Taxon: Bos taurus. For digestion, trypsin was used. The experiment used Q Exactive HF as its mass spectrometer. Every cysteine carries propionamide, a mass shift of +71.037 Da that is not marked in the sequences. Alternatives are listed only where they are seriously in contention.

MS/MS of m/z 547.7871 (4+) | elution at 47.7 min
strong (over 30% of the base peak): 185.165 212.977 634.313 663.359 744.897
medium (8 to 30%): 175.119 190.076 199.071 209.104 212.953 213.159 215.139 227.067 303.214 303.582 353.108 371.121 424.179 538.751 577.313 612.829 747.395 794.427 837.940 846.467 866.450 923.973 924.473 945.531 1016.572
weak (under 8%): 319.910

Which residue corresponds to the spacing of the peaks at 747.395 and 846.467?
The peaks are 99.072 apart, matching valine (V) with residue mass 99.068.

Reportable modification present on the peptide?
Modifications to report: none.

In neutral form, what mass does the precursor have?
2187.119 Da; that is (m/z − 1.00728) times 4.

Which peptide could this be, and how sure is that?
VLEDGSVYTAHAVVLSDEKR 99%

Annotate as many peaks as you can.
a2 at 185.165; y13²⁺ at 744.897; y5 at 634.313; y12²⁺ at 663.359; b2 at 213.159; y7 at 846.467; y14²⁺ at 794.427; y8 at 945.531; y9 at 1016.572; y6 at 747.395; y10²⁺ at 577.313; y16²⁺ at 866.450; y2 at 303.214; y1 at 175.119; y15²⁺ at 837.940; y17²⁺ at 923.973; y11²⁺ at 612.829; int. AH at 209.104

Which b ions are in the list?
b2.